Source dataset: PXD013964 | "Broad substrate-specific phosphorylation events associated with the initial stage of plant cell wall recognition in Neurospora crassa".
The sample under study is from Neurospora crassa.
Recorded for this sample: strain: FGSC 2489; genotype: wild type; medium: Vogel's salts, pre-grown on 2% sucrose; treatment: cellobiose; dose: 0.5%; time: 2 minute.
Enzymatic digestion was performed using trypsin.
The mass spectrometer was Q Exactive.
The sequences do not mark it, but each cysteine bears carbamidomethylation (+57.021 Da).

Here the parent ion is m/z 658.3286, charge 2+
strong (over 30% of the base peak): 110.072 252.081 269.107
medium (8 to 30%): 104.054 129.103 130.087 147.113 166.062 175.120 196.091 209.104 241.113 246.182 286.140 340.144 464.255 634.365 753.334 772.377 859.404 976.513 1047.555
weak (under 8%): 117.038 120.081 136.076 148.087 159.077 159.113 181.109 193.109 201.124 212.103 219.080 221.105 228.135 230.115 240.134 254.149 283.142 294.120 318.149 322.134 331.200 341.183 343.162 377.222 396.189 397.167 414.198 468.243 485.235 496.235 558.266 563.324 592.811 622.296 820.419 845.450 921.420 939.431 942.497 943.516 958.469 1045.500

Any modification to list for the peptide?
Modifications to report: none.

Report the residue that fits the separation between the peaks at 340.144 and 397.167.
A residue mass of 57.021, that of glycine (G), matches the observed gap of 57.023.

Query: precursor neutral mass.
The value is 1314.643 Da, the product of (m/z − 1.00728) and 2.

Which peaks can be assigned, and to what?
269.107: b2, 110.072: immonium H, 340.144: b3, 129.103: y1-H2O, 147.113: y1, 464.255: y4, 1047.555: y11, 241.113: a2, 104.054: immonium M, 130.087: y1-NH3, 246.182: y2, 209.104: internal-HA, 976.513: y10, 753.334: b8, 634.365: y6, 286.140: internal-VAD, 592.811: y12 2+, 468.243: a5, 921.420: b10-H2O, 820.419: y8, 939.431: b10, 219.080: internal-SM, 228.135: internal-AGV, 397.167: b4, 496.235: b5, 377.222: y3, 322.134: b3-H2O, 181.109: internal-HA-CO, 343.162: internal-GVAD, 318.149: internal-VSM, 563.324: y5

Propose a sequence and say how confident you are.
1. MHAGVADAVSMVK - confident, 99%

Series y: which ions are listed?
y1, y2, y3, y4, y5, y6, y8, y10, y11 and y12.

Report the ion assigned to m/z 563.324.
The peak at m/z 563.324 is assigned to y5, which represents the last 5 residues (VSMVK), charge 1+.

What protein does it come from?
Mitochondrial aspartate-glutamate transporter AGC1 (NCU01241, Q1K816), residues 642 to 654.